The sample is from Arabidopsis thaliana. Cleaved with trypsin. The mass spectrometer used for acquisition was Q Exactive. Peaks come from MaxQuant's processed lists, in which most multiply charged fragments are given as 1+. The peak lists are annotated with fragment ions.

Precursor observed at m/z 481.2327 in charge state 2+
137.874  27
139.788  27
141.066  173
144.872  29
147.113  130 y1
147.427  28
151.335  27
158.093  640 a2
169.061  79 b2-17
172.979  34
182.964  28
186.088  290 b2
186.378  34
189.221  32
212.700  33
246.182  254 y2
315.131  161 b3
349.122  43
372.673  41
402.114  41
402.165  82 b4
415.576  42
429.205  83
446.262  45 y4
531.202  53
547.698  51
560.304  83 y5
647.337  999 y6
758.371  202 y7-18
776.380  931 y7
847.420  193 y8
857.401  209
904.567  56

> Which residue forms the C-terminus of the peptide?
Lysine (K).

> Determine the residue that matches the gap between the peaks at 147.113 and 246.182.
For a gap of 99.069, the match is valine (V), with residue mass 99.068.

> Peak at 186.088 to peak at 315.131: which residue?
The observed gap, 129.043, agrees with the residue mass of glutamate (E), 129.043.

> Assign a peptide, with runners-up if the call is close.
NAESNAEVK
Probability: 99%

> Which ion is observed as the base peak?
m/z 647.337: y6, the last 6 residues (SNAEVK), charge 1+.

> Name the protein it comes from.
Large ribosomal subunit protein uL22z (RPL17A, Q93VI3), residues 98 to 106 (not unique: other genes encoding it, 2).

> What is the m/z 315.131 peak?
What appears at m/z 315.131 is b3, namely the first 3 residues (NAE), charge 1+.

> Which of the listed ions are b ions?
b2, b3 and b4.